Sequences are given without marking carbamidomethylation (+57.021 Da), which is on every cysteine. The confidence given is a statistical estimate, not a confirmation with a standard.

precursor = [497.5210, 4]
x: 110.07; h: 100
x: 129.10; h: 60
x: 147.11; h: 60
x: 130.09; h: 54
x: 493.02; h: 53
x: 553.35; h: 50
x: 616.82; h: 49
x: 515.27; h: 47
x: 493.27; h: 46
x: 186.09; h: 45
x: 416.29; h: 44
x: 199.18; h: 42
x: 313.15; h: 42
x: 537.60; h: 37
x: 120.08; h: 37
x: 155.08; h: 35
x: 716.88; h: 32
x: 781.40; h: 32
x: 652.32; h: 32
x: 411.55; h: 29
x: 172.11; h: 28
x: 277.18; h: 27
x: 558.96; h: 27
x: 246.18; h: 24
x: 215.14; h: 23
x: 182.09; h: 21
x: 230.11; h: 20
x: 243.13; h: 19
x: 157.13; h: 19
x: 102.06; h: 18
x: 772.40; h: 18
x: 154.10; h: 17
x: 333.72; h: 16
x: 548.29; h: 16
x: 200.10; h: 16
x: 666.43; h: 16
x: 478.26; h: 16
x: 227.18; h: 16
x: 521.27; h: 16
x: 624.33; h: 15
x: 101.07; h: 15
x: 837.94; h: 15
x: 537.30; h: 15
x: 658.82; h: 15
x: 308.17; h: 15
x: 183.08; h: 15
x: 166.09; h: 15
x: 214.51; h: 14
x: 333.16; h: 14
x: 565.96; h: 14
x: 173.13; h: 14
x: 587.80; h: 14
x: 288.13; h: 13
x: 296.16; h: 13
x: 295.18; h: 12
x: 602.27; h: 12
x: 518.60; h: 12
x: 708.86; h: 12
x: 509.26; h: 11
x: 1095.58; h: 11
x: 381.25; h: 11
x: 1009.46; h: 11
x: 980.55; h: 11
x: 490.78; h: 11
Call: QALLESLHDGQELHGIVK
Reliability: almost certain, 99%
Molecular formula: C87H143N25O28 | Bond coverage: 12 of 17 | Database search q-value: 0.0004 | Measured neutral mass: 1986.055 Da | Residues the ladder does not order: Q1-A2, S6-L7, G10-E12, G15-I16
Explained peaks: 147.11 y1; 246.18 y2; 416.29 y4; 553.35 y5; 277.18 y5++; 666.43 y6; 333.72 y6++; 980.55 y9; 490.78 y9++; 1095.58 y10; 548.29 y10++; 616.82 y11++; 411.55 y11+++; 716.88 y13++; 478.26 y13+++; 781.40 y14++; 521.27 y14+++; 837.94 y15++; 558.96 y15+++; 200.10 b2; 129.10 y1-H2O; 130.09 y1-NH3; 772.40 y14-H2O++; 182.09 b2-H2O; 183.08 b2-NH3; 295.18 b3-H2O; 296.16 b3-NH3; 537.30 b5-H2O; 624.33 b6-H2O; 587.80 b11-H2O++; 652.32 b12-H2O++; 708.86 b13-H2O++; 101.07 a1; 172.11 a2; 493.02 prec-H2O++++; 493.27 prec-NH3++++; 186.09 int(GQ); 199.18 int(LL-CO); 215.14 int(LE-CO); 227.18 int(LL); 243.13 int(LE); 308.17 int(LHG); 102.06 imm(E); 110.07 imm(H)

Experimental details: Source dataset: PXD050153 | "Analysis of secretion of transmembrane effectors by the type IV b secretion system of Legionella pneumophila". In terms of species, the sample is from Legionella pneumophila. The proteins were cleaved with trypsin. Measured on Q Exactive (HCD).